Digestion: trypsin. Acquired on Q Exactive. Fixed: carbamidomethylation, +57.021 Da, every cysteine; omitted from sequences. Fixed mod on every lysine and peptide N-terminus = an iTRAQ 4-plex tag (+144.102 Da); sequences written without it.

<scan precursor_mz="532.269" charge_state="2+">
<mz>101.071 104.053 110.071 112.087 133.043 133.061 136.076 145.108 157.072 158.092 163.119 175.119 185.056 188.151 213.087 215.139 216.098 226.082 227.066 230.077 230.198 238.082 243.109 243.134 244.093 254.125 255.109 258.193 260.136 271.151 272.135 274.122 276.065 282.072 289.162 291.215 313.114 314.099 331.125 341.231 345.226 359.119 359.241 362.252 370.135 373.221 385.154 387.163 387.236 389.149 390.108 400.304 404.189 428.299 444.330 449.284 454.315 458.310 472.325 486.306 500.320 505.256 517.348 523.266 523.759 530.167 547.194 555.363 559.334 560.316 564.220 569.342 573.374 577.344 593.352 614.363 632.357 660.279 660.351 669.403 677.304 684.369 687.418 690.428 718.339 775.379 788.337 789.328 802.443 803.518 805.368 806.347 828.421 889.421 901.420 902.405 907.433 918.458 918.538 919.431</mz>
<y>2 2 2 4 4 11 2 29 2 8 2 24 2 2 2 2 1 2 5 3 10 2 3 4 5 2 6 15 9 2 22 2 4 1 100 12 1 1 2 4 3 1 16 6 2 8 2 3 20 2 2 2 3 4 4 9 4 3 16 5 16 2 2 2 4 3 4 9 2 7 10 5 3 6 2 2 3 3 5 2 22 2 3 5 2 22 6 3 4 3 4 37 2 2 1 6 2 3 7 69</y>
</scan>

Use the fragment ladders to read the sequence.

The precursor has m/z 532.269 and charge 2+, which gives a neutral mass of 1062.523 Da.

Take water plus a proton (19.018) as the start and read the y series from the C-terminus:
y1 175.119: +156.101 = R
y2 289.162: +114.043 = N
y3 404.189: +115.027 = D
y4 564.220: +160.031 = C(+57.02)
y5 677.304: +113.084 = L/I
y6 806.347: +129.043 = E
From the end of the y ladder to the whole peptide (MH+): 257.18 = L/I with the terminal +144.10

b ions, from the N-terminus, starting at a proton (1.007):
b1 258.193: +257.186 = L/I with the terminal +144.10
b2 387.236: +129.043 = E
b3 500.320: +113.084 = L/I
b4 660.351: +160.031 = C(+57.02)
b5 775.379: +115.028 = D
b6 889.421: +114.042 = N
Between the last b ion and the whole peptide (MH+ - H2O): 156.10 = R

For the matched peptide, LELCDNR, the calculated mass is 1062.525 Da. The steps do not tell L from I, so the letters chosen there are not shown by the ladders.

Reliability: 99%
Assignments:
m/z 112.087: imm. R-NH3
m/z 133.043: imm. C(cam)
m/z 145.108: whole tag
m/z 158.092: y1-NH3
m/z 175.119: y1
m/z 215.139: EL-CO internal
m/z 230.077: DN internal
m/z 230.198: a1
m/z 243.134: EL internal
m/z 258.193: b1
m/z 271.151: y2-H2O
m/z 272.135: y2-NH3
m/z 274.122: LC internal
m/z 276.065: CD internal
m/z 289.162: y2
m/z 359.241: a2
m/z 387.163: y3-NH3
m/z 387.236: b2
m/z 389.149: LCD internal
m/z 390.108: CDN internal
m/z 404.189: y3
m/z 472.325: a3
m/z 500.320: b3
m/z 523.266: parent-H2O²⁺
m/z 523.759: parent-NH3²⁺
m/z 547.194: y4-NH3
m/z 564.220: y4
m/z 632.357: a4
m/z 660.279: y5-NH3
m/z 660.351: b4
m/z 677.304: y5
m/z 775.379: b5
m/z 788.337: y6-H2O
m/z 806.347: y6
m/z 889.421: b6